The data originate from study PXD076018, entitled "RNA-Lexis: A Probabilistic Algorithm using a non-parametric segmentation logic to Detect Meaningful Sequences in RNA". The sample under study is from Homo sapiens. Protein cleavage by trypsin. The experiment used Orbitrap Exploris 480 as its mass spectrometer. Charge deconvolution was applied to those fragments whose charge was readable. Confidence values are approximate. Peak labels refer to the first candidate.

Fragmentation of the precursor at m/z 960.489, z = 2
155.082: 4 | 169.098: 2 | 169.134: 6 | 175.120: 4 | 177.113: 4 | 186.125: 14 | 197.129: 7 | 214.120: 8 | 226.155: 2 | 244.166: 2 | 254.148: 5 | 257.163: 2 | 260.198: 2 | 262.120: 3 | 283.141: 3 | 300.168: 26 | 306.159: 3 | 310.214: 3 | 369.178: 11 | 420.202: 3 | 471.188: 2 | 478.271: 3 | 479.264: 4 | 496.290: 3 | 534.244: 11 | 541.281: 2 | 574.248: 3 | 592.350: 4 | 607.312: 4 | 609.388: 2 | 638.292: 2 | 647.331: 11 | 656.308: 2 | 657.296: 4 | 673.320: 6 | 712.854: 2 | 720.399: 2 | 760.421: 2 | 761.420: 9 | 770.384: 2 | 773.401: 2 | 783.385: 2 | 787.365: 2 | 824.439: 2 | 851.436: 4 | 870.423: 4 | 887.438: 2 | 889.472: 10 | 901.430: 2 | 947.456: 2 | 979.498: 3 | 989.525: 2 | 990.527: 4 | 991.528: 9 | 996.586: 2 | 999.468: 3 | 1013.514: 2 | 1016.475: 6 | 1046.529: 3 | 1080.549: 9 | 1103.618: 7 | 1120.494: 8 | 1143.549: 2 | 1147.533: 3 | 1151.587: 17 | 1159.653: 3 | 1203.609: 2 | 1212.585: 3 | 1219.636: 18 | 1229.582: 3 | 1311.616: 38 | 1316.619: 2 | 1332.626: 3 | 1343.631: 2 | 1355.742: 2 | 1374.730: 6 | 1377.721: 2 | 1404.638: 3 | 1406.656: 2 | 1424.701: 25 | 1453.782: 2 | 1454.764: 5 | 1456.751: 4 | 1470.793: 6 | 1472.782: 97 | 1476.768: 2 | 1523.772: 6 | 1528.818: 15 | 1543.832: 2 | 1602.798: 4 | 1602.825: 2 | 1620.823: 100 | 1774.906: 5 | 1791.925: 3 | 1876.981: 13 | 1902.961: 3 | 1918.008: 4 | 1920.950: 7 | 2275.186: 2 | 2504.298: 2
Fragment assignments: y2+ +IK (260.198) | y4+ +SM (478.271) | y5+ +E (607.312) | y6+ +L (720.399) | y7+ +M (851.436) | y8+ +Q (979.498) | y9+ +T (1080.549) | y10+ +A (1151.587) | y11+ +C[+57.0215] (1311.616) | y11++ (656.308) | y12+ +I (1424.701) | y12++ (712.854) | y13+ +V (1523.772) | y14+ +P (1620.823) | y15+ +K[+43.0058] (1791.925) | b3+ +AGK[+43.0058] (300.168) | b5+ +PV (496.290) | b16++ (887.438) | y15-NH3+ (1774.906) | b3-NH3+ (283.141) | b5-NH3+ (479.264) | b6-NH3+ (592.350) | int(PVI) (310.214) | int(PVIC[+57.0215]A) (541.281)
Peptide: AGK[+43.0058]PVIC[+57.0215]ATQMLESMIK, 0.90
Modifications: carbamylation on K3 and carbamidomethylation on C7
Formula: C81H142N22O25S3
Calculated mass: 1918.9679 Da
Matched intensity: 39%
Neutral mass: 1918.963 Da
Order not fixed by the main ion series: A1-G2, S14-M15